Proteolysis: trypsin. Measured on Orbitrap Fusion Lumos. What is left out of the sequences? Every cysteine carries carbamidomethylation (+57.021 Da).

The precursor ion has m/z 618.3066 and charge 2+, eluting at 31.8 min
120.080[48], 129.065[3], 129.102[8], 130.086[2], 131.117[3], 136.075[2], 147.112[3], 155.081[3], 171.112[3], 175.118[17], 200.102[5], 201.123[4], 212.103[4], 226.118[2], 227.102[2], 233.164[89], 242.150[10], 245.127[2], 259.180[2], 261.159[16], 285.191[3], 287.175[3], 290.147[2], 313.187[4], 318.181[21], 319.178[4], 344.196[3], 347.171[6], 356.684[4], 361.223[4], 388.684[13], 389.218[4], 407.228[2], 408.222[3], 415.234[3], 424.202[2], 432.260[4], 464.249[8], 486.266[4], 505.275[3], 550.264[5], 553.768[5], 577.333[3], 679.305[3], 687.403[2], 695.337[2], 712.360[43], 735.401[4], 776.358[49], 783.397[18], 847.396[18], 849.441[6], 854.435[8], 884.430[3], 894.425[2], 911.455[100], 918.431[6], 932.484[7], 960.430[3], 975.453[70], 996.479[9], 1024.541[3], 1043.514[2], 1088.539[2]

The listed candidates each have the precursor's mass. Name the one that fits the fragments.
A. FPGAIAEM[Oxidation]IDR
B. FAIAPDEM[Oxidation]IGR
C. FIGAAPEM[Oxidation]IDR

FIGAAPEM[Oxidation]IDR, choice C. Matched ions (b and y): 7 for A, 2 for B and 14 for C.

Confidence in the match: 99%
Peak labels: Imm-F 120.080, internal GA 129.065, internal IG 171.112, y1 175.118, internal GAA 200.102, internal PE 227.102, a2 233.164, internal IGA 242.150, b2 261.159, y2 290.147, internal IGAA 313.187, b3 318.181, y6-CH4SO^2 356.684, a4 361.223, y6^2 388.684, b4 389.218, y7^2 424.202, y4-CH4SO 486.266, y4 550.264, y5 679.305, y6-CH4SO 712.360, y6 776.358, y7-CH4SO 783.397, y7 847.396, y8-CH4SO 854.435, y9-CH4SO 911.455, y8 918.431, y9 975.453, y10-CH4SO 1024.541, y10 1088.539